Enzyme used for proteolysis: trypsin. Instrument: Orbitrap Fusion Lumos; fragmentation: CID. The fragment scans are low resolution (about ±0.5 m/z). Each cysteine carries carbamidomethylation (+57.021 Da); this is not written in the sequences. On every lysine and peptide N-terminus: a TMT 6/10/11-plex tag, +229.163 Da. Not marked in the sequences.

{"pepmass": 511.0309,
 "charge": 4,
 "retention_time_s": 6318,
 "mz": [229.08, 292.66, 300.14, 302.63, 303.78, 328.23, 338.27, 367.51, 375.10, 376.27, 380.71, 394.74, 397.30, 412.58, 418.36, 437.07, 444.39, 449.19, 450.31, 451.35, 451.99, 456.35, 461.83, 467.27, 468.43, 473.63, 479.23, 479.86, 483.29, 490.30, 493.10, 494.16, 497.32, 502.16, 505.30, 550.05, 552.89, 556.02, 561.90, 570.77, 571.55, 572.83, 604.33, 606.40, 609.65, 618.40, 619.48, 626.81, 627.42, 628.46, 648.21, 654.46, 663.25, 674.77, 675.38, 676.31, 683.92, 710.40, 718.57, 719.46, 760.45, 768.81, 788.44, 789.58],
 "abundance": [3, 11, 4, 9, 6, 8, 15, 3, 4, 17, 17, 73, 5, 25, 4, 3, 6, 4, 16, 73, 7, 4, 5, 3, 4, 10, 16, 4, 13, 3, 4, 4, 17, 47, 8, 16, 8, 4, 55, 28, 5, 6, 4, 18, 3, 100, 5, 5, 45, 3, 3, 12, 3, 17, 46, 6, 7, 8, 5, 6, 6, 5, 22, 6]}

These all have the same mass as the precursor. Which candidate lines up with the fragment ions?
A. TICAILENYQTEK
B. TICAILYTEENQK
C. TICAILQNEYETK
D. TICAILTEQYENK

Choice A (TICAILENYQTEK). Count of matched b and y ions: 14 for A, 10 for B, 11 for C and 11 for D.

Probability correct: 99%
Matched peaks: b5 2+ (394.74), b6 2+ (451.35), y7-H2O 2+ (561.90), b4 (675.38), y8 2+ (627.42), y7 2+ (570.77), b5 (788.44), y3 (606.40), y1 (376.27), y6-H2O 2+ (497.32), b9 2+ (654.46), y2 (505.30), y9 2+ (683.92), b4 isotope (676.31), b5 isotope (789.58), b2 (444.39), y10 2+ (719.46), b3 (604.33)